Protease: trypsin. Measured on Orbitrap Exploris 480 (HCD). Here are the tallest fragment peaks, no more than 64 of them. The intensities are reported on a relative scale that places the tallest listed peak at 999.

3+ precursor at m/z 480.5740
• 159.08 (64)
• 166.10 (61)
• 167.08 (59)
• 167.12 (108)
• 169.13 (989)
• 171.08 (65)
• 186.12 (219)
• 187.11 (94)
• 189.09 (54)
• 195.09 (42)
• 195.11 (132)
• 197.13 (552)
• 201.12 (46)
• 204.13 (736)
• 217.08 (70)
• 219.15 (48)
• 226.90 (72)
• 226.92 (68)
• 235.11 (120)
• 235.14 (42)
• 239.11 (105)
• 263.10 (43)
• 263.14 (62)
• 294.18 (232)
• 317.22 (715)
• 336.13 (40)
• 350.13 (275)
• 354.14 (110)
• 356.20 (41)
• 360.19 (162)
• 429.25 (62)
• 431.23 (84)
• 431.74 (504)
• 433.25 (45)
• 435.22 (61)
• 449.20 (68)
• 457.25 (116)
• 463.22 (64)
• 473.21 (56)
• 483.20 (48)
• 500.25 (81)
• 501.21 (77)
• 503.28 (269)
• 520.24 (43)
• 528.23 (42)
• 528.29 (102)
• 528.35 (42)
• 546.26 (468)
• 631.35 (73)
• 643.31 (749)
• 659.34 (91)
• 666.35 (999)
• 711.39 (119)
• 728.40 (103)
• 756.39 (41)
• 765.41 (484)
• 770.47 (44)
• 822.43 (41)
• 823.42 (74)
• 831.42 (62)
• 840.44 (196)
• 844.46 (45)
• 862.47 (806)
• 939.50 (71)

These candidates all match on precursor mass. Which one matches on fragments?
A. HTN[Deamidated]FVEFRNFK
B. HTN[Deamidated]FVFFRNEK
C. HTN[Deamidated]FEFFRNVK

Pick A, HTN[Deamidated]FVEFRNFK. b and y ions matched in the spectrum: 8 for A, 5 for B and 4 for C.

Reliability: very high
What each peak is: 239.11: b2; 294.18: y2; 336.13: b3-18; 354.14: b3; 356.20: y5(2+); 473.21: a4; 483.20: b4-18; 501.21: b4; 643.31: y10-17(2+); 711.39: y5; 822.43: y6-18; 823.42: y6-17; 840.44: y6; 939.50: y7